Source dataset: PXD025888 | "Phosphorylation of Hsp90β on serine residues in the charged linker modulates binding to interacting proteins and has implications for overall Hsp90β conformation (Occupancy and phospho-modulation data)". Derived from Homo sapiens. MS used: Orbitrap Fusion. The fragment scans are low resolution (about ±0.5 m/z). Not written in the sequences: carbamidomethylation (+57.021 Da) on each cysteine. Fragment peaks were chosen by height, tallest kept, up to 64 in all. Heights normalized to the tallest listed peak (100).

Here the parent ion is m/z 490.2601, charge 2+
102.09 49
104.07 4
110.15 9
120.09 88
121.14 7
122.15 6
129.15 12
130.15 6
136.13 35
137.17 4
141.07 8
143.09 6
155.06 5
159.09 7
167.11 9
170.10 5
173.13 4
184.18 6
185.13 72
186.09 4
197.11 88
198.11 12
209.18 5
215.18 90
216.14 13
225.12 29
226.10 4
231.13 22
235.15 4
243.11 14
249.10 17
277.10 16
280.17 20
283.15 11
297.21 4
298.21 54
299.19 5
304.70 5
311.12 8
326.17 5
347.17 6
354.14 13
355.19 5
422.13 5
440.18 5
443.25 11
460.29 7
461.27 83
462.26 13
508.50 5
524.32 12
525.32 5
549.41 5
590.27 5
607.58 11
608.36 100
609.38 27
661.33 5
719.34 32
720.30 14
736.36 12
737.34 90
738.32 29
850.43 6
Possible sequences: {"ELEFYLR[+10.0083]": 0.99}
Molecular formula: C40[13C]6H68N6[15N]4O13; Matched intensity: 65%; Bond coverage: 6 of 6; Source protein: Small ribosomal subunit protein eS8 (RPS8, P62241); Precursor neutral mass: 978.506 Da
Matched peaks:
102.09 49 a1
104.07 4 ?
110.15 9 ?
120.09 88 imm. F
121.14 7 ?
122.15 6 ?
129.15 12 ?
130.15 6 ?
136.13 35 imm. Y
137.17 4 ?
141.07 8 ?
143.09 6 ?
155.06 5 ?
159.09 7 ?
167.11 9 y1-H2O
170.10 5 ?
173.13 4 ?
184.18 6 ?
185.13 72 y1
186.09 4 ?
197.11 88 ?
198.11 12 ?
209.18 5 ?
215.18 90 a2
216.14 13 ?
225.12 29 b2-H2O
226.10 4 ?
231.13 22 ?
235.15 4 ?
243.11 14 b2
249.10 17 ?
277.10 16 ?
280.17 20 y2-H2O
283.15 11 ?
297.21 4 ?
298.21 54 y2
299.19 5 ?
304.70 5 y4²⁺
311.12 8 ?
326.17 5 ?
347.17 6 ?
354.14 13 b3-H2O
355.19 5 ?
422.13 5 ?
440.18 5 ?
443.25 11 y3-H2O
460.29 7 ?
461.27 83 y3
462.26 13 y3+i
508.50 5 ?
524.32 12 ?
525.32 5 ?
549.41 5 ?
590.27 5 ?
607.58 11 ?
608.36 100 y4
609.38 27 y4+i
661.33 5 ?
719.34 32 ?
720.30 14 ?
736.36 12 ?
737.34 90 y5
738.32 29 y5+i
850.43 6 y6